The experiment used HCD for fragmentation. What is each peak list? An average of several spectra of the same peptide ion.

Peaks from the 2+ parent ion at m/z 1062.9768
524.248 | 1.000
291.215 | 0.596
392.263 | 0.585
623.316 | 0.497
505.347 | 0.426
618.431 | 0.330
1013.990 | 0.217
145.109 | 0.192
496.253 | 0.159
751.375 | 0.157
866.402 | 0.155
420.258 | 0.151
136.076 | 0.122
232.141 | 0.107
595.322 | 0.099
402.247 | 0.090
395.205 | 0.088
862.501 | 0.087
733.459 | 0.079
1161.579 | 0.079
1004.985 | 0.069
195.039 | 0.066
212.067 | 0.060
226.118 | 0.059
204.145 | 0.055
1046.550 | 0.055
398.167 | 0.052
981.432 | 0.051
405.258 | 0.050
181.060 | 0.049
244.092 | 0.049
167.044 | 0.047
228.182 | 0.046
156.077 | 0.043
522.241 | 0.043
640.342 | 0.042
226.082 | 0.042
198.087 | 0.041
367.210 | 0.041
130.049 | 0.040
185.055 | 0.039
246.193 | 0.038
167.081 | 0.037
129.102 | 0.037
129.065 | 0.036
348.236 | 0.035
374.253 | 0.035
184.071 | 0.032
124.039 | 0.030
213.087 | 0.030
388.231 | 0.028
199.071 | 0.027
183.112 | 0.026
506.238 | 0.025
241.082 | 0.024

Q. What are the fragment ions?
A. [(291.215, "y1 +K(+144.10)"), (392.263, "y2 +T"), (505.347, "y3 +L"), (618.431, "y4 +I"), (733.459, "y5 +D"), (862.501, "y6 +E"), (232.141, "b1 +(+144.10)-S"), (395.205, "b2 +Y"), (524.248, "b3 +E"), (623.316, "b4 +V"), (751.375, "b5 +Q"), (866.402, "b6 +D"), (981.432, "b7 +D"), (374.253, "y2-H2O"), (1046.550, "y8-H3PO4"), (1161.579, "y9-H3PO4"), (506.238, "b3-H2O"), (204.145, "a1"), (367.210, "a2"), (496.253, "a3"), (595.322, "a4"), (1013.990, "precursor-H3PO4++"), (244.092, "internal QD"), (136.076, "immonium Y"), (145.109, "tag ion")]

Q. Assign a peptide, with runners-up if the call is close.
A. (+144.10)-SYEVQDDS(+79.97)DEDILTK(+144.10)
Probability: 99%

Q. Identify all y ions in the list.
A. y1, y2, y3, y4, y5 and y6.

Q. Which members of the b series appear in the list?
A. b1, b2, b3, b4, b5, b6 and b7.